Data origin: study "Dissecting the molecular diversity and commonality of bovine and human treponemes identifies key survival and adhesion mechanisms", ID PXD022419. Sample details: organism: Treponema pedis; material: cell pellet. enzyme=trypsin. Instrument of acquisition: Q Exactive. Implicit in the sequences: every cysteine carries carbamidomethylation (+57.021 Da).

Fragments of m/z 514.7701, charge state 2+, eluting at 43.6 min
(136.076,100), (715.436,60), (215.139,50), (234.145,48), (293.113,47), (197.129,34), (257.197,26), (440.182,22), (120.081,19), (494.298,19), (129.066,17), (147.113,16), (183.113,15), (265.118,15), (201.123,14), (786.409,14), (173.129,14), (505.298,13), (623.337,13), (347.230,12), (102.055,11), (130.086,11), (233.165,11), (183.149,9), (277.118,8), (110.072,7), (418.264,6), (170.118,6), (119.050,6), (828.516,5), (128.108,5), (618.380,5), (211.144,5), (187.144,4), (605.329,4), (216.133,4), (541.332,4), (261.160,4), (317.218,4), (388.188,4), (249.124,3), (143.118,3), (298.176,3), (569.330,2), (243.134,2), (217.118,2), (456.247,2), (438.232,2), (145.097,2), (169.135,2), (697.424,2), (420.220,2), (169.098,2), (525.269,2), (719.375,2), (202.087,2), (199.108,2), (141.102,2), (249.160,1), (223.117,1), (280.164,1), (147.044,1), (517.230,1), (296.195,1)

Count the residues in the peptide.
Its length is 8 residues.

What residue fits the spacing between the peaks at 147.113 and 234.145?
The gap comes to 87.032. The residue that fits is serine (S), residue mass 87.032.

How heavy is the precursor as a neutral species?
The m/z less the proton mass (1.00728), all multiplied by 2, is 1027.526 Da.

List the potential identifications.
EIYEFISK (0.99)

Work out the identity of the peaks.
[(102.055, "a1"), (120.081, "imm(F)"), (130.086, "y1-17"), (136.076, "imm(Y)"), (147.113, "y1"), (215.139, "a2"), (216.133, "y2-18"), (217.118, "y2-17"), (233.165, "internal FI-28"), (234.145, "y2"), (243.134, "b2"), (249.124, "internal EF-28"), (261.160, "internal FI"), (265.118, "internal YE-28"), (277.118, "internal EF"), (293.113, "internal YE"), (347.230, "y3"), (388.188, "b3-18"), (440.182, "internal YEF"), (494.298, "y4"), (517.230, "b4-18"), (605.329, "y5-18"), (623.337, "y5"), (786.409, "y6")]
Another precursor seems to contribute: VTIPLSTGLK (2+, m/z 514.82): b2 201.123, y3 317.218, y4 418.264, y5 505.298, y6 618.380, y7 715.436, y8 828.516